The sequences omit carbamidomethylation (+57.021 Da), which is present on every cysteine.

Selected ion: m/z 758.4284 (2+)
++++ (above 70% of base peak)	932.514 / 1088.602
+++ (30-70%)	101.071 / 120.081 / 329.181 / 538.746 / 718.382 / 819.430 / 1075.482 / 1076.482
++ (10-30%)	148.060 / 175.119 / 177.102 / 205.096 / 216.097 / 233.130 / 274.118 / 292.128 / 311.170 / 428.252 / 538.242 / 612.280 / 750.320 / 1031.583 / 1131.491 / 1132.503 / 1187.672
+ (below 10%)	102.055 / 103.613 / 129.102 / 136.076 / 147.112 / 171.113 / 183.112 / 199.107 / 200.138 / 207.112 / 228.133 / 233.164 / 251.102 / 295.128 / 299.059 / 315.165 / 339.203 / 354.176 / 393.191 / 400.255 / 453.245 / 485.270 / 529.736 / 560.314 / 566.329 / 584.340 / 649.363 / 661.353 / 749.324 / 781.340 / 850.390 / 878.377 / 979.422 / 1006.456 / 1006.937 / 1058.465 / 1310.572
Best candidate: LSQVGVLTGTSGQIR
Confidence in the match: firm, 99%
Close rivals: none in contention
Mods: none; Theoretical neutral mass: 1514.8417 Da; Error: +0.4 ppm; Matched intensity: 50%; Bonds covered: 8 of 14; Source protein: Peroxidase (AXG93_3884s1170, A0A176WAT5); Protein positions: 301-315; Taxon: Marchantia polymorpha; Observed mass: 1514.842 Da; Residues the ladder does not order: L1-Q3, G9-T10, S11-I14
Peak identities: 101.071 imm Q; 175.119 y1; 183.112 b2-H2O; 200.138 int(QV-CO); 216.097 int(SQ); 228.133 int(QV); 311.170 b3-H2O; 315.165 int(SQV); 329.181 b3; 400.255 a4; 428.252 b4; 485.270 b5; 560.314 y5; 566.329 b6-H2O; 584.340 b6; 649.363 y13-H2O²⁺; 718.382 y7; 819.430 y8; 932.514 y9; 1031.583 y10; 1088.602 y11; 1187.672 y12

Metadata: The sample originates from Marchantia polymorpha. Conditions of this sample: run type: fraction series; material: thallus with rhizoids; pooled conditions: Tak-1, Tak-2, Mpfer-1, Mpmri-1; extract: strong cation exchange fractionation; fraction: SCX fraction 7. Digestion enzyme: trypsin. Instrument: Q Exactive Plus, HCD.